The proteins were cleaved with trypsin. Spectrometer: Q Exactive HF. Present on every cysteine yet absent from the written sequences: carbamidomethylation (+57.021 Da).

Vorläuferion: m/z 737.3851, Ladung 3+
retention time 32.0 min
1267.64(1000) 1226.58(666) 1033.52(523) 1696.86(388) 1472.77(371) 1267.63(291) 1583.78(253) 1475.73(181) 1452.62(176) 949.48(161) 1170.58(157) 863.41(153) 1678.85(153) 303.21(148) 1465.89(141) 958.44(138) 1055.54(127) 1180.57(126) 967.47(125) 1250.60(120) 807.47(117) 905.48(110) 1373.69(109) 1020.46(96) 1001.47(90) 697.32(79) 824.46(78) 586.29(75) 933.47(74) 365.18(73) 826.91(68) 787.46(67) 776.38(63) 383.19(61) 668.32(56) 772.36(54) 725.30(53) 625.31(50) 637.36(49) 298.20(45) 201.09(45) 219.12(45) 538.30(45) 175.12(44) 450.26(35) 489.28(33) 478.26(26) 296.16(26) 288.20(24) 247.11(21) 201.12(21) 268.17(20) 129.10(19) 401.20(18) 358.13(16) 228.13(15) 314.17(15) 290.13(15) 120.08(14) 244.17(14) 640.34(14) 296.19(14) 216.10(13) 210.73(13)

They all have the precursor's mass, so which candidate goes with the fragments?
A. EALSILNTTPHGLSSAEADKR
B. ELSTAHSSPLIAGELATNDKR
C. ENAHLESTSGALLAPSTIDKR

Candidate A.

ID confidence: high
Identified fragments: 175.12 (y1), 201.09 (b2), 201.12 (int(LS)), 216.10 (int(NT)), 228.13 (int(LN)), 296.16 (b3-H2O), 303.21 (y2), 314.17 (b3), 383.19 (b4-H2O), 401.20 (b4), 489.28 (y4), 625.31 (y12-H2O^2+), 776.38 (y7), 905.48 (y17^2+), 1033.52 (y10), 1170.58 (y11), 1267.64 (y12), 1583.78 (y15), 1678.85 (y16-H2O), 1696.86 (y16)